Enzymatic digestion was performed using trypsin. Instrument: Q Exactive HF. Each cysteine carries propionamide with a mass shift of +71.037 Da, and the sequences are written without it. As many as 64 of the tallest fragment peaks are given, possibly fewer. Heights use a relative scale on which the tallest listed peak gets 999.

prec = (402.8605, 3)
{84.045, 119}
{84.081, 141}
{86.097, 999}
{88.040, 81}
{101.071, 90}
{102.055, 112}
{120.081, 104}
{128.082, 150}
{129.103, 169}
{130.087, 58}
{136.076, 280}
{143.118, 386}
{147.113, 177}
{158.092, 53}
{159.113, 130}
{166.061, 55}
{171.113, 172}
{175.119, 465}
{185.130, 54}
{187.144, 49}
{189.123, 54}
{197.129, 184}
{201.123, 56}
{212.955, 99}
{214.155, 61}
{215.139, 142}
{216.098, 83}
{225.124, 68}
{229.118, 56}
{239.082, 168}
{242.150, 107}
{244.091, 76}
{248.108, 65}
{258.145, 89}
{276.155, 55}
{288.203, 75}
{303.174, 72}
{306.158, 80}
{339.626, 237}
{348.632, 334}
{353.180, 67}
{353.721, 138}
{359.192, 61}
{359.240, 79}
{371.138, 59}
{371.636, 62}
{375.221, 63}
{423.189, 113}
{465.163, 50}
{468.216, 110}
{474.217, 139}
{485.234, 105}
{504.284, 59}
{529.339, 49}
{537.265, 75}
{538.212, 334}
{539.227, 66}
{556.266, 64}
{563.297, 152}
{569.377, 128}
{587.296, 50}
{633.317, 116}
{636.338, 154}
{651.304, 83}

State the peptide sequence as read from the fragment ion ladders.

For the precursor at m/z 402.8605 in charge state 3+, the neutral mass is 1205.560 Da.

The y series goes from the C-terminus, and its starting value is water plus a proton (19.018):
y1 147.113: +128.095 = K
y2 276.155: +129.042 = E
y3 423.189: +147.034 = M(+15.99)
y4 538.212: +115.023 = D
y5 651.304: +113.092 = L/I
Subtracting the last y ion from MH+: 555.26 = an unresolved gap

b series from the N-terminal end, starting value H+ (1.007):
b2 242.150: +241.143 = possibly L/I + Q
b4 485.234: +243.084 = possibly D + Q, or E + N, or G + W
b5 556.266: +71.032 = A

These singly charged ions give only part of the sequence: <241.143><243.084>ALDM[Oxidation]EK. I and L are not distinguished.

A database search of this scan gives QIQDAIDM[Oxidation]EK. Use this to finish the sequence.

QI accounts for the 241.143 gap (calc. 241.143).
QD accounts for the 243.084 gap (calc. 243.086).
Peptide mass: 1205.560 Da (calculated).

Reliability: very strong
Ions assigned:
86.097  Imm-L/I
538.212  y4
147.113  y1
129.103  y1-H2O
84.081  Imm-K-NH3
474.217  y8-H2O++
84.045  Imm-E-H2O
423.189  y3
102.055  Imm-E
468.216  b4-NH3
242.150  b2
485.234  b4
101.071  a1
258.145  y2-H2O
651.304  y5
88.040  Imm-D
225.124  b2-NH3
353.180  b3-NH3
556.266  b5
359.192  y3-CH4SO
214.155  a2
130.087  y1-NH3
276.155  y2